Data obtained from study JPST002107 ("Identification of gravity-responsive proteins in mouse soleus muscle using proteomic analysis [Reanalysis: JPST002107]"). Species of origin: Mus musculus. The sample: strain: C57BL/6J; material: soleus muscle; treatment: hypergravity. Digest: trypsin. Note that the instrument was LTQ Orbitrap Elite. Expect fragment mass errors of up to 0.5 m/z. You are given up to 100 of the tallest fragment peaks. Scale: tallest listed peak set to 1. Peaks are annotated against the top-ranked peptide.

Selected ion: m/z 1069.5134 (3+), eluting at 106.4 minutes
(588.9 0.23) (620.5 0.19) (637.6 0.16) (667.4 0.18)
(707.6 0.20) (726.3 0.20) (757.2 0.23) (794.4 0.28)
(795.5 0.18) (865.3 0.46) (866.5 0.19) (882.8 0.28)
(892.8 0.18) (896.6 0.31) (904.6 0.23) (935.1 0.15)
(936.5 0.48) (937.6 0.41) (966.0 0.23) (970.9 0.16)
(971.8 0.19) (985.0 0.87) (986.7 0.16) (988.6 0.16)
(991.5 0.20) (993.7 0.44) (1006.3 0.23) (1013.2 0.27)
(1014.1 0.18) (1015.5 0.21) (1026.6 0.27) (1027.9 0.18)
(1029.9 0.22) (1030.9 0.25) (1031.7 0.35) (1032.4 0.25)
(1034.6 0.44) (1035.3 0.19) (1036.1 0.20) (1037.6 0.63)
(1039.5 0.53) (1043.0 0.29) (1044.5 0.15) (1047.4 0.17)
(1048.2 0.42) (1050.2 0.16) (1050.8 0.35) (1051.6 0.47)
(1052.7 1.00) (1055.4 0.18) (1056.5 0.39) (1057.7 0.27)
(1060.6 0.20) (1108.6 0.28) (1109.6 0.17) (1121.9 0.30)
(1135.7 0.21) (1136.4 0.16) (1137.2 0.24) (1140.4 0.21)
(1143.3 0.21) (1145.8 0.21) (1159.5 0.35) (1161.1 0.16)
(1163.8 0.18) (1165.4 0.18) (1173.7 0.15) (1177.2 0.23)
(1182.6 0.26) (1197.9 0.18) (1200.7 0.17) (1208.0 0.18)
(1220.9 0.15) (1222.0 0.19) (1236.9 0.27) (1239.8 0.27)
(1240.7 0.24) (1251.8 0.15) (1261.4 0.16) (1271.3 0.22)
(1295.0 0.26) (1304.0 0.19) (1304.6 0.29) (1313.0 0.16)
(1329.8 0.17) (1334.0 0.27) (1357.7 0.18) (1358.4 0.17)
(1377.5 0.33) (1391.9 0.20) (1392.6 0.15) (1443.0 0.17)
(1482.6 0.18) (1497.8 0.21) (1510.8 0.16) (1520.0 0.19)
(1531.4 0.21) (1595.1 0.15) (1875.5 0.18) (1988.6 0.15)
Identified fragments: {"1037.6": "y10+", "936.5": "y9+", "865.3": "y8+", "993.7": "y26+++ or y18++", "1031.7": "y27+++", "794.4": "y7+", "1108.6": "y11+", "1239.8": "y12+", "1029.9": "y19++", "707.6": "y6+", "866.5": "y8+ isotope", "620.5": "y5+ or y12++", "1482.6": "y14+", "795.5": "y7+ isotope", "1109.6": "y11+ isotope", "1050.2": "b17++", "1136.4": "b19++"}
Hits:
* DIKEKLC[+57.0215]YVALDFENEMATAASSSSLE[+57.0215]K (60%)
* DIKEKLC[+57.0215]YVALDFENEMATAASSSSLEK[+57.0215] (10%)
* other (30%)
These differ only in where the modification sits.